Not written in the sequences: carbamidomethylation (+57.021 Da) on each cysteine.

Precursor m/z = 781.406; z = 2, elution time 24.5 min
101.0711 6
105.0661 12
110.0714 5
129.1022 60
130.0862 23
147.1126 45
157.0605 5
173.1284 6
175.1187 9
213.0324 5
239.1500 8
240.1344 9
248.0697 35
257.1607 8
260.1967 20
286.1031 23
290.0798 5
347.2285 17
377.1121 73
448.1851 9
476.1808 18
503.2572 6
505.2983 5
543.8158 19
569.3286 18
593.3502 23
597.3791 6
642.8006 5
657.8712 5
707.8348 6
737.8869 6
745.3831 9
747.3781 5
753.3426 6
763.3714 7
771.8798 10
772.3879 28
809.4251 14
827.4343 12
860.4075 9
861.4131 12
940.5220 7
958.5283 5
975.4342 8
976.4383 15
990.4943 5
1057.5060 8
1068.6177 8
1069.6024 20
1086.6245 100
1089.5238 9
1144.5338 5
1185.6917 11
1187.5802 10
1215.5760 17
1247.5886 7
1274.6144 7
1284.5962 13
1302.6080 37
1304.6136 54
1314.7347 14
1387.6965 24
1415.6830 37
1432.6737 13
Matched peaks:
m/z 129.1022: y1-18
m/z 130.0862: y1-17
m/z 147.1126: y1
m/z 248.0697: b2
m/z 260.1967: y2
m/z 290.0798: CE internal
m/z 347.2285: y3
m/z 377.1121: b3
m/z 448.1851: a4
m/z 476.1808: b4
m/z 505.2983: y5
m/z 543.8158: y10^2+
m/z 593.3502: y11^2+
m/z 642.8006: b12-18^2+
m/z 657.8712: y12^2+
m/z 737.8869: y13^2+
m/z 1057.5060: b9
m/z 1068.6177: y10-18
m/z 1069.6024: y10-17
m/z 1086.6245: y10
m/z 1144.5338: b10
m/z 1185.6917: y11
m/z 1187.5802: a11
m/z 1215.5760: b11
m/z 1274.6144: a12
m/z 1284.5962: b12-18
m/z 1302.6080: b12
m/z 1314.7347: y12
m/z 1387.6965: a13
m/z 1415.6830: b13
Putative IDs:
1) SCEVPTRLNSASLK: 99%
Mods: only the fixed ones
Matched intensity: 65%
Backbone bonds with an ion: 9 of 13
Protein: Complement decay-accelerating factor (CD55, P08174)
Neutral mass: 1560.797 Da
Order not shown by the fragments: P5-N9

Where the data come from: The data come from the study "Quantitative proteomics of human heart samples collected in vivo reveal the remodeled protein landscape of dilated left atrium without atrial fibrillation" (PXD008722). Species sampled: Homo sapiens. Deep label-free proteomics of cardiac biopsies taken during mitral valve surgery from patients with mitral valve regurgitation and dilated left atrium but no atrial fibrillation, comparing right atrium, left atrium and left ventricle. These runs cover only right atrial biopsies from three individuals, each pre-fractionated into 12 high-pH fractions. Digestion: trypsin. Fragmentation by HCD; spectra measured on Q Exactive.